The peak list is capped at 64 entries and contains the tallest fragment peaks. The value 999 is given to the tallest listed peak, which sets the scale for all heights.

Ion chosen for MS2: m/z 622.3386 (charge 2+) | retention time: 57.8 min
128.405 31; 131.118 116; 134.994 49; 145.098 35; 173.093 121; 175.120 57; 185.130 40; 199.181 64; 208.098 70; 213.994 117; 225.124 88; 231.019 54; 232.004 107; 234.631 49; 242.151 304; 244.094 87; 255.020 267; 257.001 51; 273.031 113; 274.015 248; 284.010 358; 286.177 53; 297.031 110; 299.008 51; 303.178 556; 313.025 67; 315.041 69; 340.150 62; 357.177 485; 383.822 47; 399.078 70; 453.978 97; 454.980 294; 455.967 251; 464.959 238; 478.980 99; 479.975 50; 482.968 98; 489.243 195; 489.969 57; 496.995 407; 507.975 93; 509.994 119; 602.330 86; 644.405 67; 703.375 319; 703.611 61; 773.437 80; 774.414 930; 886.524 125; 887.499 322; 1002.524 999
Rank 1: LQDIATLADQR
Confidence in the match: firm, 99%
Modified residues: none
Formula: C52H90N16O19
Calculated monoisotopic mass: 1242.6568 Da
Matched intensity: 53%
Backbone bonds with an ion: 8 of 10
Neutral mass: 1242.663 Da
Order not fixed by the main ion series: L1-Q2, A8-D9
Fragment annotation:
175.12 y1
303.18 y2
489.24 y4
602.33 y5
703.38 y6
774.41 y7
887.50 y8
1002.52 y9
242.15 b2
357.18 b3
225.12 b2-NH3
340.15 b3-NH3
145.10 internal AT-CO
173.09 internal AT
185.13 internal IA
244.09 internal QD
286.18 internal IAT

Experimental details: Organism of origin: Homo sapiens. The fragmentation method was HCD.